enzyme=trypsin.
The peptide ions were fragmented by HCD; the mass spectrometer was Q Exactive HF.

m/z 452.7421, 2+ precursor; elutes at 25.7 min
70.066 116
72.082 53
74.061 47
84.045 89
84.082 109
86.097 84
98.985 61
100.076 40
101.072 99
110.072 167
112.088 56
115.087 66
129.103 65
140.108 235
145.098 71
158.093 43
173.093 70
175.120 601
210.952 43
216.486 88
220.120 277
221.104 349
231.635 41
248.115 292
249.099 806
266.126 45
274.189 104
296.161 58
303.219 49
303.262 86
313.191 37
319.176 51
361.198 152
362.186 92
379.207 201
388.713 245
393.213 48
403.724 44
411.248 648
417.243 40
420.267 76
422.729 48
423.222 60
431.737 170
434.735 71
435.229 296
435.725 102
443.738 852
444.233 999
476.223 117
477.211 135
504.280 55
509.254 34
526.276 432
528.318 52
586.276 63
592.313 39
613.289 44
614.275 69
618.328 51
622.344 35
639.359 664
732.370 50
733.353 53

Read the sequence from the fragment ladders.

Given a precursor m/z of 452.7421 and a charge of 2+, the neutral mass equals 903.470 Da.

Series: y; read from: C-terminus; start: water plus a proton (19.018):
y1 175.120: +156.102 = R
y2 274.189: +99.069 = V
y3 411.248: +137.059 = H
y4 526.276: +115.028 = D
y5 639.359: +113.083 = L/I
Last y ion to whole peptide (MH+): 265.12 = a gap that may be H + Q (this step gives no order)

Here is the b series, read from the N-terminus and starting from a proton (1.007):
b2 266.126: +265.119 = a gap that may be H + Q (this step gives no order)
b3 379.207: +113.081 = L/I

The steps fix (265.119 Da)LDHVR, where a mass stands for residues that they leave open. Mass does not tell L from I, so L stands for either.

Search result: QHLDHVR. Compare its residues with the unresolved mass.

QH weighs 265.117, for the gap of 265.119.
The whole peptide comes to 903.467 Da, against 903.470 measured.

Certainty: 99%
Peak assignments: imm. V (72.082) | imm. Q-NH3 (84.045) | imm. L/I (86.097) | a1 (101.072) | imm. H (110.072) | imm. R-NH3 (112.088) | y1-NH3 (158.093) | y1 (175.120) | b2-H2O (248.115) | b2-NH3 (249.099) | b2 (266.126) | y2 (274.189) | b3-H2O (361.198) | b3-NH3 (362.186) | b3 (379.207) | y6^2 (388.713) | y3 (411.248) | parent-H2O^2 (443.738) | parent-NH3^2 (444.233) | b4-H2O (476.223) | b4-NH3 (477.211) | y4-NH3 (509.254) | y4 (526.276) | b5-H2O (613.289) | b5-NH3 (614.275) | y5 (639.359)